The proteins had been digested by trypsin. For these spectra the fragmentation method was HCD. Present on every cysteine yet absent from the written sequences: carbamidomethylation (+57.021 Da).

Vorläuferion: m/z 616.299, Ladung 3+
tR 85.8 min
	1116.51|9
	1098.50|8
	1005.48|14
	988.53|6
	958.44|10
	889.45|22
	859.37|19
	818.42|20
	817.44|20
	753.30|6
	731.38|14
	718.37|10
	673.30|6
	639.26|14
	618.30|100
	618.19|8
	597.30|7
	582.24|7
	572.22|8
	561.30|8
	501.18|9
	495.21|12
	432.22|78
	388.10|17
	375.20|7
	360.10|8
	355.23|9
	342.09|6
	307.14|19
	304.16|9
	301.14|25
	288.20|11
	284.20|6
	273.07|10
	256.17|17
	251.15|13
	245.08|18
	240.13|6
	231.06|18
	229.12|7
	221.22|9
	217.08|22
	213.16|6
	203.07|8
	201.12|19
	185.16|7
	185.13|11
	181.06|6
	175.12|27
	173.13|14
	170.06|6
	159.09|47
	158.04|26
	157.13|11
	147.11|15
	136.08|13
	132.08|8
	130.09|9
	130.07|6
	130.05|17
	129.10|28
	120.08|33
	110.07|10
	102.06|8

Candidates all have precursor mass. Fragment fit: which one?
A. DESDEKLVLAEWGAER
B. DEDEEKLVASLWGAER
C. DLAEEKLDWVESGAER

DEDEEKLVASLWGAER, labeled B. For the b and y ions, the match counts are 6 for A, 15 for B and 5 for C.

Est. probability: 99%
Fragment assignments: 618.30 is y5+, 432.22 is y4+, 159.09 is imm W, 175.12 is y1+, 301.14 is y5-NH3++, 217.08 is a2+, 889.45 is y8+, 818.42 is y7+, 201.12 is int. SL, 859.37 is b7+, 245.08 is b2+, 731.38 is y6+, 173.13 is int. SL-CO, 958.44 is b8+, 304.16 is y2+, 1116.51 is b10+, 360.10 is b3+, 1098.50 is b10-H2O+, 102.06 is imm E, 618.19 is b5+, 375.20 is y3+, 185.16 is int. LV-CO, 284.20 is int. LVA, 213.16 is int. LV, 988.53 is y9+, 342.09 is b3-H2O+